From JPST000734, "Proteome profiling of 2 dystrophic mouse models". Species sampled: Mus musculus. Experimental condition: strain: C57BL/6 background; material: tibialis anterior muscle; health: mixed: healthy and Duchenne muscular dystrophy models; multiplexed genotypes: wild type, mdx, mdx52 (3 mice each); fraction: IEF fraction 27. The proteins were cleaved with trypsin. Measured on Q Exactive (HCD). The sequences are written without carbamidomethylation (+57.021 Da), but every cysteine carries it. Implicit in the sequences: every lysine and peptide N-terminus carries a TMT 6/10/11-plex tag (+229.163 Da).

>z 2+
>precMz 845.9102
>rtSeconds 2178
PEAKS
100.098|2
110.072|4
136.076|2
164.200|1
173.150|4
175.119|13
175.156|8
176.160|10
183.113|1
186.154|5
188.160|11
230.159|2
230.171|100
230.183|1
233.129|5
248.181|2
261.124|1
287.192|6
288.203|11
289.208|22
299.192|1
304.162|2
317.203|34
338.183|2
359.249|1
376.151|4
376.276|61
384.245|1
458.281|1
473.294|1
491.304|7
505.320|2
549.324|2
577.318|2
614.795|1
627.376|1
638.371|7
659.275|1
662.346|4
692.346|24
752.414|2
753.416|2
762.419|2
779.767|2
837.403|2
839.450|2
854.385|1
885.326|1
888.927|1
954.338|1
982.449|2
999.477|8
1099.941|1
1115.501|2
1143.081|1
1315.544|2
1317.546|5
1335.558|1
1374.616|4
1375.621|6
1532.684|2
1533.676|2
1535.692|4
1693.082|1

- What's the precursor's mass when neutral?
  The neutral mass is 1689.806 Da, from (m/z − 1.00728) × 2.

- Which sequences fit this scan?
  SPYDCSNFDK
Match probability: 99%

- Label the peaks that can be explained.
  376.276 y1, 491.304 y2, 638.371 y3, 752.414 y4, 839.450 y5, 999.477 y6, 1374.616 y9, 317.203 b1, 577.318 b3, 692.346 b4, 1315.544 b9, 359.249 y1-NH3, 473.294 y2-H2O, 982.449 y6-NH3, 289.208 a1, 549.324 a3, 837.403 parent-NH3(2+), 233.129 internal PY-CO, 261.124 internal PY, 376.151 internal PYD, 136.076 imm. Y, 230.171 intact tag, 1375.621 y9 M+1